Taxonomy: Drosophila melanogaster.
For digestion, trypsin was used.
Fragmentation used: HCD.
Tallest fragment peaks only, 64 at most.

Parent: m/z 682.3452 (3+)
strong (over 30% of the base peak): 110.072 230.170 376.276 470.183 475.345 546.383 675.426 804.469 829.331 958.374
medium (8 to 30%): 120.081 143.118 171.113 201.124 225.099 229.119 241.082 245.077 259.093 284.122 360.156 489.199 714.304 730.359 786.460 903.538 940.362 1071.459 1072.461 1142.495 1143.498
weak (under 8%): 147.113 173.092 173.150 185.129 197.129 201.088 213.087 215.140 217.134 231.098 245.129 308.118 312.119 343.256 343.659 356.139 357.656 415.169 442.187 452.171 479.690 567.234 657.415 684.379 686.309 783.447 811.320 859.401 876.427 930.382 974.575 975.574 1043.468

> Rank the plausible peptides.
* HSMNPFDEIAVEEAVK(+229.16) (0.99)

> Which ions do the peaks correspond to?
y1+ +K(+229.16) 376.276; y2+ +V 475.345; y3+ +A 546.383; y4+ +E 675.426; y5+ +E 804.469; y6+ +V 903.538; y7+ +A 974.575; b2+ +HS 225.099; b3+ +M 356.139; b4+ +N 470.183; b5+ +P 567.234; b5++ 284.122; b6+ +F 714.304; b6++ 357.656; b7+ +D 829.331; b7++ 415.169; b8+ +E 958.374; b8++ 479.690; b9+ +I 1071.459; b10+ +A 1142.495; y4-H2O+ 657.415; y5-H2O+ 786.460; b4-H2O+ 452.171; b7-H2O+ 811.320; b8-H2O+ 940.362; a4+ 442.187; a6+ 686.309; a8+ 930.382; a9+ 1043.468; AV-CO internal 143.118; AV internal 171.113; EA-CO internal 173.092; IA internal 185.129; EA internal 201.088; VE-CO internal 201.124; PF-CO internal 217.134; VE internal 229.119; EE-CO internal 231.098; EE-H2O internal 241.082; DE internal 245.077; PF internal 245.129; EE internal 259.093; PFD internal 360.156; PFDE internal 489.199; H immonium 110.072; F immonium 120.081; intact tag 230.170; y7+ 13C 975.574; b9+ 13C 1072.461; b10+ 13C 1143.498

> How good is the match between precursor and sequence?
The theoretical m/z is 682.3452, which gives an error of 0.0 ppm.

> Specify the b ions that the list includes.
b2, b3, b4, b5, b6, b7, b8, b9 and b10.

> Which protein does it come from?
Electron transfer flavoprotein subunit beta (Etfb, Q8MR58), residues 35 to 50.